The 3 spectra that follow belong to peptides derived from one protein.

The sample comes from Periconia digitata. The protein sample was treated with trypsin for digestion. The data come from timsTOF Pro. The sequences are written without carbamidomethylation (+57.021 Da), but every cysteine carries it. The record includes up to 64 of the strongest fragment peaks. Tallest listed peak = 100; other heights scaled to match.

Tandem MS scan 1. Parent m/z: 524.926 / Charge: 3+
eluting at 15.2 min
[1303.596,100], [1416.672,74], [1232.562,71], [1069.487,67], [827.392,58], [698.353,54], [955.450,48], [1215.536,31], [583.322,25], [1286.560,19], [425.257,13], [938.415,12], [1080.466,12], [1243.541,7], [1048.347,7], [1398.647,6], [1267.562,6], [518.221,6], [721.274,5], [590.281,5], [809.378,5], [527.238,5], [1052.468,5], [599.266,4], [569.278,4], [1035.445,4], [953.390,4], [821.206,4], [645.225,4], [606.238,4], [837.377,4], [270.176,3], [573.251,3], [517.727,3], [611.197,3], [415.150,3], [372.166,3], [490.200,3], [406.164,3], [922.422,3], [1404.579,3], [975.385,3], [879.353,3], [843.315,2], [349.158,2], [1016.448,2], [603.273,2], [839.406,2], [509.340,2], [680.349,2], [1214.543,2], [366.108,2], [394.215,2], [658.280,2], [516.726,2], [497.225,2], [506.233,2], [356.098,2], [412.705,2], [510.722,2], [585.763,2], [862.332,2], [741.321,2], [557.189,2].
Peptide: GVIAYNQEDGTIHR (prob. 99%)
Annotation:
b3: 270.176
y3: 425.257
y5: 583.322
y6-H2O: 680.349
y6: 698.353
y7-H2O: 809.378
y7: 827.392
y8-NH3: 938.415
y8: 955.450
y9-NH3: 1052.468
y9: 1069.487
y10-H2O: 1214.543
y10-NH3: 1215.536
y10: 1232.562
y11-NH3: 1286.560
y11: 1303.596
b13: 1398.647
y12: 1416.672

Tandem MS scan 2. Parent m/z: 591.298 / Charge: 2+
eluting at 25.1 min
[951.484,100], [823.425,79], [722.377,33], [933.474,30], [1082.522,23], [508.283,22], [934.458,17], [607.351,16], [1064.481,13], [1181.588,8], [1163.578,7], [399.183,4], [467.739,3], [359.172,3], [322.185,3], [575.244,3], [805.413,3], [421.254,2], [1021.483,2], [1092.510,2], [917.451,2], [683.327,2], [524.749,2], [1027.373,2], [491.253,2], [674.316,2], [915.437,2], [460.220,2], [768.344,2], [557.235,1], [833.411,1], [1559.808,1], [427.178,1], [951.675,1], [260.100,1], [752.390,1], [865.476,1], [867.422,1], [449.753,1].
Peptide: VMQTDVSVFR (prob. 99%)
Annotation:
y2: 322.185
b3: 359.172
y3: 421.254
b4: 460.220
y4-NH3: 491.253
y4: 508.283
b5-H2O: 557.235
b5: 575.244
y5: 607.351
b6: 674.316
y6: 722.377
y7-H2O: 805.413
y7: 823.425
y8-H2O: 933.474
y8-NH3: 934.458
y8: 951.484
y9: 1082.522
precursor: 1181.588

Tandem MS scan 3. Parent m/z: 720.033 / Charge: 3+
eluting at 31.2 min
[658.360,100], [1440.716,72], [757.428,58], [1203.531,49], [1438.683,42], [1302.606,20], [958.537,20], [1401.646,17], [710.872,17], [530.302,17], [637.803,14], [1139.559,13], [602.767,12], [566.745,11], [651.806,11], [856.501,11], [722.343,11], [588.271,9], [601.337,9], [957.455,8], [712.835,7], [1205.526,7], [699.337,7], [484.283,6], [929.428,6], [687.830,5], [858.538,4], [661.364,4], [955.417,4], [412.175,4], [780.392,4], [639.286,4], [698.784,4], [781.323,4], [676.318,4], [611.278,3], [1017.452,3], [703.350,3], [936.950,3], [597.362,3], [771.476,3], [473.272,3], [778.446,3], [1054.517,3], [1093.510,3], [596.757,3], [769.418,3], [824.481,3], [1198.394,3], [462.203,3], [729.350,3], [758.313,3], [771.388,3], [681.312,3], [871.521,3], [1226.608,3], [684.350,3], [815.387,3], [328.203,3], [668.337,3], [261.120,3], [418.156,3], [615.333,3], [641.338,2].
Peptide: YPVIDHEYDAVVVGAGGAGLR (prob. 99%)
Annotation:
b2: 261.120
y3-NH3: 328.203
b4: 473.272
y6: 530.302
b9^2+: 566.745
y7: 601.337
y8-NH3: 641.338
b11^2+: 651.806
y8: 658.360
y9: 757.428
y10: 856.501
b8: 1017.452
b10: 1203.531
b11: 1302.606
b12: 1401.646

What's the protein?
Succinate dehydrogenase [ubiquinone] flavoprotein subunit, mitochondrial (PDIGIT_LOCUS4577, A0A9W4XH75).

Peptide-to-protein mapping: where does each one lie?
YPVIDHEYDAVVVGAGGAGLR (123-143), GVIAYNQEDGTIHR (301-314), VMQTDVSVFR (587-596).

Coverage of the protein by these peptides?
In residues: 45 of 716, or 6%.